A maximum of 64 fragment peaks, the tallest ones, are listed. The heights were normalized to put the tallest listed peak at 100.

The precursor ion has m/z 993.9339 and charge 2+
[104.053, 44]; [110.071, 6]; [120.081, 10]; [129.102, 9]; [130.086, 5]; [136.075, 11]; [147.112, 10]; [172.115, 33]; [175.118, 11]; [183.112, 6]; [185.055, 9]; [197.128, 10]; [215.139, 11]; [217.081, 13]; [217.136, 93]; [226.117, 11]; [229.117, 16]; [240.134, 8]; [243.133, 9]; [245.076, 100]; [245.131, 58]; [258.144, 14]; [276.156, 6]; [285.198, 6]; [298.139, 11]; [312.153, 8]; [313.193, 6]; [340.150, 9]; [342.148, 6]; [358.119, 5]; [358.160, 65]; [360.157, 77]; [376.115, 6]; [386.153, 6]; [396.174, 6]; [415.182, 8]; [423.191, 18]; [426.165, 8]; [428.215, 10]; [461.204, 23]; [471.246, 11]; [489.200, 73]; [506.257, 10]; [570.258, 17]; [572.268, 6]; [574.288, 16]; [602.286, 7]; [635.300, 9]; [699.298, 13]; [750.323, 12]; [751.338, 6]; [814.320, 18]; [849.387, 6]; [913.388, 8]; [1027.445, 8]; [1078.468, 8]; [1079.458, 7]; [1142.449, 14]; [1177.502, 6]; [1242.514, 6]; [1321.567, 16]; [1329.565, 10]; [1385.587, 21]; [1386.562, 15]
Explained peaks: 147.112 y1 +K, 276.156 y2 +E, 423.191 y3 +M(ox), 570.258 y4 +F, 699.298 y5 +E, 814.320 y6 +D, 913.388 y7 +V, 1027.445 y8 +N, 1142.449 y9 +D, 1385.587 y12 +GSV, 245.131 b2 +ML, 360.157 b3 +D, 489.200 b4 +E, 602.286 b5 +I, 129.102 y1-H2O, 130.086 y1-NH3, 258.144 y2-H2O, 506.257 y4-CH4SO, 635.300 y5-CH4SO, 750.323 y6-CH4SO, 1078.468 y9-CH4SO, 342.148 b3-H2O, 217.136 a2, 461.204 a4, 574.288 a5, 215.139 internal EI-CO, 217.081 internal DE-CO, 229.117 internal LD, 243.133 internal EI, 245.076 internal DE, 340.150 internal LDE-H2O, 358.160 internal LDE, 415.182 internal DEIG, 428.215 internal VDNV, 471.246 internal LDEI, 104.053 imm. M, 120.081 imm. F
Proposed peptide: MLDEIGSVDNVDEFM(ox)EK
Estimated probability: 0.99
Chemical formula: C83H131N19O33S2
Mass error: -3.3 ppm
Cleavages seen: 13 of 16
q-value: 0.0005

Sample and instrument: The digest was prepared with trypsin. Instrument: Q Exactive (fragmentation by HCD).